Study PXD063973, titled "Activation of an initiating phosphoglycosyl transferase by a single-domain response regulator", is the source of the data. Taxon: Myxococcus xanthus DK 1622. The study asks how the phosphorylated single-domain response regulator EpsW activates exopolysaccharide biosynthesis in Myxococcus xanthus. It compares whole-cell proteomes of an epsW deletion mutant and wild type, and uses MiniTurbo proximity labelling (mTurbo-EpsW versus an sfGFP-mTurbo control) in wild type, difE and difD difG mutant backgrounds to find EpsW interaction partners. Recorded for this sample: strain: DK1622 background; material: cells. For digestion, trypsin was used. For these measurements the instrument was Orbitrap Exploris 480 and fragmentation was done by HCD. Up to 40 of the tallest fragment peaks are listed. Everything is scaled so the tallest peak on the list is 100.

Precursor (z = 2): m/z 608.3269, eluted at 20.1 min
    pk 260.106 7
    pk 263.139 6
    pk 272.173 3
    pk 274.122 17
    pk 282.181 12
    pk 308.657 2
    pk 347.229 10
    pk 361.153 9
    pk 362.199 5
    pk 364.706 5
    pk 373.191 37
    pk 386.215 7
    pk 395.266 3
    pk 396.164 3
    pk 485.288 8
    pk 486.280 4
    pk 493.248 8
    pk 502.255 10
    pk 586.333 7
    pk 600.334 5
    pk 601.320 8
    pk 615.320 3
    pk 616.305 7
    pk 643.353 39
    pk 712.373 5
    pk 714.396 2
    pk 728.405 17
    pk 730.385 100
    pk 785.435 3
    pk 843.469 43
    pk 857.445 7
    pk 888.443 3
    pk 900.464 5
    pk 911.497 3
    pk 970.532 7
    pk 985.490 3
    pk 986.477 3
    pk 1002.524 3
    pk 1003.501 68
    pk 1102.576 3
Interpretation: LVC[Carbamidomethyl]LSGTVNRP [very high, 99%]
Modifications: carbamidomethylation on C3 | Precursor error: -4.0 ppm | Explained intensity: 76% | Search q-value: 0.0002 | Protein match: NADH-quinone oxidoreductase subunit F (MXAN_1085, Q1DDC8) | Residues: 245-255 | Peptide ends: one end was not made by the enzyme | Order taken from the database: R10-P11
Peak labels:
    pk 260.106 7 (int(VC[Carbamidomethyl]))
    pk 263.139 6 (?)
    pk 272.173 3 (y2)
    pk 274.122 17 (int(C[Carbamidomethyl]L))
    pk 282.181 12 (?)
    pk 308.657 2 (?)
    pk 347.229 10 (?)
    pk 361.153 9 (int(C[Carbamidomethyl]LS))
    pk 362.199 5 (?)
    pk 364.706 5 (?)
    pk 373.191 37 (b3)
    pk 386.215 7 (y3)
    pk 395.266 3 (?)
    pk 396.164 3 (?)
    pk 485.288 8 (y4)
    pk 486.280 4 (b4)
    pk 493.248 8 (y9-H2O++)
    pk 502.255 10 (y9++)
    pk 586.333 7 (y5)
    pk 600.334 5 (?)
    pk 601.320 8 (?)
    pk 615.320 3 (?)
    pk 616.305 7 (?)
    pk 643.353 39 (y6)
    pk 712.373 5 (y7-H2O)
    pk 714.396 2 (?)
    pk 728.405 17 (?)
    pk 730.385 100 (y7)
    pk 785.435 3 (?)
    pk 843.469 43 (y8)
    pk 857.445 7 (?)
    pk 888.443 3 (?)
    pk 900.464 5 (?)
    pk 911.497 3 (?)
    pk 970.532 7 (?)
    pk 985.490 3 (y9-H2O)
    pk 986.477 3 (y9-NH3)
    pk 1002.524 3 (?)
    pk 1003.501 68 (y9)
    pk 1102.576 3 (y10)